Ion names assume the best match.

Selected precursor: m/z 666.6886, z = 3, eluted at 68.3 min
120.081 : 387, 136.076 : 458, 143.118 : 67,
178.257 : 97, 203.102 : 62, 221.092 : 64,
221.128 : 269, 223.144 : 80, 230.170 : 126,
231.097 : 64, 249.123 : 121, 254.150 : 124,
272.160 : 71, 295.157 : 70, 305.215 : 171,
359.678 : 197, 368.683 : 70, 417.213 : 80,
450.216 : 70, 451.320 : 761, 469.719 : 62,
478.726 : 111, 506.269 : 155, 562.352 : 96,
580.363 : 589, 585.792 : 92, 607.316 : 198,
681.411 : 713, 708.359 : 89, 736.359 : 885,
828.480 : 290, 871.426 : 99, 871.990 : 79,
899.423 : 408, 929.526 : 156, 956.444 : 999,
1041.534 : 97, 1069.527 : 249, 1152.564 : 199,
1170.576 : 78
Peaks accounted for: y1 = 451.320, y2 = 580.363, y3 = 681.411, y4 = 828.480, y5 = 929.526, b5 = 736.359, b5^2+ = 368.683, b6 = 899.423, b6^2+ = 450.216, b7 = 956.444, b7^2+ = 478.726, b8 = 1069.527, b9 = 1170.576, b9^2+ = 585.792, y2-H2O = 562.352, b5-H2O^2+ = 359.678, b7-H2O^2+ = 469.719, b9-H2O = 1152.564, int. TE-CO = 203.102, int. YG = 221.092, int. TF-CO = 221.128, int. TE = 231.097, int. TF = 249.123, int. GLT-H2O = 254.150, int. GLT = 272.160, imm F = 120.081, imm Y = 136.076, cleaved tag = 305.215
Candidate sequences:
- YRWTEYGLTFTEK(+304.21): 90%
Modifications: a TMTpro tag on K13 | Formula: C88[13C]7H137N19[15N]2O26 | Precursor error: +11.0 ppm | Bonds covered: 8 of 12 | Protein match: Non-selective voltage-gated ion channel VDAC1 (Vdac1, Q60932) | Position in protein: 75-87 | Organism: Mus musculus | Measured neutral mass: 1997.044 Da | Residues whose order the peaks leave open: Y1-E5

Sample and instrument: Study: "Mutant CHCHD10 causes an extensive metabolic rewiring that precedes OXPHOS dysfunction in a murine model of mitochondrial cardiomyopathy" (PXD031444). Origin (species): Mus musculus. Sample details: material: heart. The enzyme used for digestion was trypsin. Fragmentation was carried out by HCD, with Orbitrap Fusion Lumos as the instrument.